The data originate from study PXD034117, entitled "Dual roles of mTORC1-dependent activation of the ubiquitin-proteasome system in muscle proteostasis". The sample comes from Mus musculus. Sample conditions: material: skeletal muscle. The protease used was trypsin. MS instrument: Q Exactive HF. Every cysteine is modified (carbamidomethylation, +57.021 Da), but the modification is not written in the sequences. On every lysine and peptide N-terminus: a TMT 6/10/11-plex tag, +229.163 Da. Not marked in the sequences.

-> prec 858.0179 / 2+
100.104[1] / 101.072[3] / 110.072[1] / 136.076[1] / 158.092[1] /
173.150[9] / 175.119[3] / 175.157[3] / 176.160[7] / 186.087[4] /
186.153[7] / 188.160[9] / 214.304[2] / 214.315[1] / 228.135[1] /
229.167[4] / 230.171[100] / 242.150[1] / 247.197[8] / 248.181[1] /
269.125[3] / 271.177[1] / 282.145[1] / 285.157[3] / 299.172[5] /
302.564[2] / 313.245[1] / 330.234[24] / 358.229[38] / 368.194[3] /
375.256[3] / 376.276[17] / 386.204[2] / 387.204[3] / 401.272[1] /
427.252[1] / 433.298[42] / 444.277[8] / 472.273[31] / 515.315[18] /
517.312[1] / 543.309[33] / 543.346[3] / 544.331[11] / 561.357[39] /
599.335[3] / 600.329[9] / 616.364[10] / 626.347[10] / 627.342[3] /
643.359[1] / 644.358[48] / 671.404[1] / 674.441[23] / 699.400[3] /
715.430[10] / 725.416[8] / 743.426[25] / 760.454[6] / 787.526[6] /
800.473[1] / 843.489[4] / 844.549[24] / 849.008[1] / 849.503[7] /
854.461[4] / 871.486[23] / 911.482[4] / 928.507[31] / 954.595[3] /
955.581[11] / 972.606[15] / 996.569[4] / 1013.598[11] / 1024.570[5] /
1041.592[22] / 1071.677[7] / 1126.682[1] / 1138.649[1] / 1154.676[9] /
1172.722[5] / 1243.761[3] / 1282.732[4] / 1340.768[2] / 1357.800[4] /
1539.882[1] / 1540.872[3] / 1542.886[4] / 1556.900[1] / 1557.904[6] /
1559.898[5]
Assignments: y1 = 376.276 | y2 = 433.298 | y3 = 561.357 | y4 = 674.441 | y5 = 787.526 | y6 = 844.549 | y7 = 972.606 | y8 = 1071.677 | y9 = 1172.722 | y10 = 1243.761 | y11 = 1357.800 | b1 = 358.229 | b2 = 472.273 | b3 = 543.309 | b4 = 644.358 | b5 = 743.426 | b6 = 871.486 | b7 = 928.507 | b8 = 1041.592 | b9 = 1154.676 | b10 = 1282.732 | y3-H2O = 543.346 | y3-NH3 = 544.331 | y7-NH3 = 955.581 | y11-NH3 = 1340.768 | b4-H2O = 626.347 | b5-H2O = 725.416 | b6-NH3 = 854.461 | b7-NH3 = 911.482 | b8-NH3 = 1024.570 | a1 = 330.234 | a2 = 444.277 | a3 = 515.315 | a4 = 616.364 | a5 = 715.430 | a6 = 843.489 | a8 = 1013.598 | a9 = 1126.682 | precursor-H2O^2+ = 849.008 | precursor-NH3^2+ = 849.503 | int(NA-CO) = 158.092 | int(NA) = 186.087 | int(VQ) = 228.135 | int(IQ) = 242.150 | int(VQG) = 285.157 | int(QGL) = 299.172 | int(NATV) = 386.204 | Q immonium = 101.072 | whole tag = 230.171
First choice: QNATVQGLIQGK, probability 99%
Precursor mass error: +4.0 ppm
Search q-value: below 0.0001
Source protein: Titin (Ttn, A2ASS6)
Position in protein: 18462-18473
Neutral mass: 1714.021 Da